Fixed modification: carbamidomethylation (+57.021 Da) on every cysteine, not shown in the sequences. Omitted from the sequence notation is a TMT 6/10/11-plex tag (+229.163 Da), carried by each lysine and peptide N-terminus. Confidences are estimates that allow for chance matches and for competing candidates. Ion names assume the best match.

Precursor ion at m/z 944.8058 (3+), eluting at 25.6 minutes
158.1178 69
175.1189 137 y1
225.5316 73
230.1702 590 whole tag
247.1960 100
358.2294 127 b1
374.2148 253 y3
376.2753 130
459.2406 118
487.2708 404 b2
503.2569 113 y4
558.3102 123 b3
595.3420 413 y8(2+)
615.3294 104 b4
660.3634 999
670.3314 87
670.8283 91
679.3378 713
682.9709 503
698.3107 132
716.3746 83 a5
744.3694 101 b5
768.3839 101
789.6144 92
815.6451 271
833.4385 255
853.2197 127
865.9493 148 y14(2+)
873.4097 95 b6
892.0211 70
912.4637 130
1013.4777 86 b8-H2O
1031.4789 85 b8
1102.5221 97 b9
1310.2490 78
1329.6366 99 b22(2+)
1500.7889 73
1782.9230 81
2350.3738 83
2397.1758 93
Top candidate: QEAGEEGTAPSANGDTKVEEAQR
Match confidence: 99%
Modifications: only the fixed ones; Calculated mass: 2831.3939 Da; Bond coverage: 12 of 22; Source protein: High mobility group nucleosome-binding domain-containing protein 3 (Hmgn3, Q9DCB1); Protein positions: 68-90; Order taken from the database: G7-T8, P10-D15, T16-E19, A21-Q22

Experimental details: Species sampled: Mus musculus. Experimental condition: strain: C57BL/6 background; material: tibialis anterior muscle; health: mixed: healthy and Duchenne muscular dystrophy models; time: 16 weeks of age; multiplexed genotypes: wild type, mdx, mdx52 (3 mice each); fraction: IEF fraction 24. The peptides result from digestion with trypsin. How were the spectra acquired? On Q Exactive, using HCD.